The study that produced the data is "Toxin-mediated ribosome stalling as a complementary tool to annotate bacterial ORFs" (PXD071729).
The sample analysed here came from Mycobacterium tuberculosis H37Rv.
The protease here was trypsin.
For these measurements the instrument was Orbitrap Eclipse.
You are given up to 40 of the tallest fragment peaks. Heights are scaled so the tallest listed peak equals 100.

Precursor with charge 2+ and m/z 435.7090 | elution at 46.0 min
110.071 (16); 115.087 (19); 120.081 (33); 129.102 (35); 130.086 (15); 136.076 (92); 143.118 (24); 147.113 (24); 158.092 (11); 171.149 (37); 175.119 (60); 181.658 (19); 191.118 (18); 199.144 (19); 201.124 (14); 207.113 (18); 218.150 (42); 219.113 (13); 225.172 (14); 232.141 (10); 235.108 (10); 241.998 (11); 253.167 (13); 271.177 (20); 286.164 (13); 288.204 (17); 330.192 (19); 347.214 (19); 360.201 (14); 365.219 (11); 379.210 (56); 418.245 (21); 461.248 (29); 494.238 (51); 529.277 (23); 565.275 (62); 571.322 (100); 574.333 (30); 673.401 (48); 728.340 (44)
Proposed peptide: AAYADFGR
Certainty: firm
Theoretical neutral mass: 869.4032 Da
Backbone bonds with an ion: 6 of 7
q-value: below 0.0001
Protein's organism: Mycobacterium tuberculosis
Neutral mass: 869.403 Da
Order not fixed by the main ion series: none
Fragment assignments: 136.076: Y immonium, 565.275: y5, 175.119: y1, 379.210: y3, 494.238: y4, 728.340: y6, 120.081: F immonium, 115.087: a2, 158.092: y1-NH3, 232.141: y2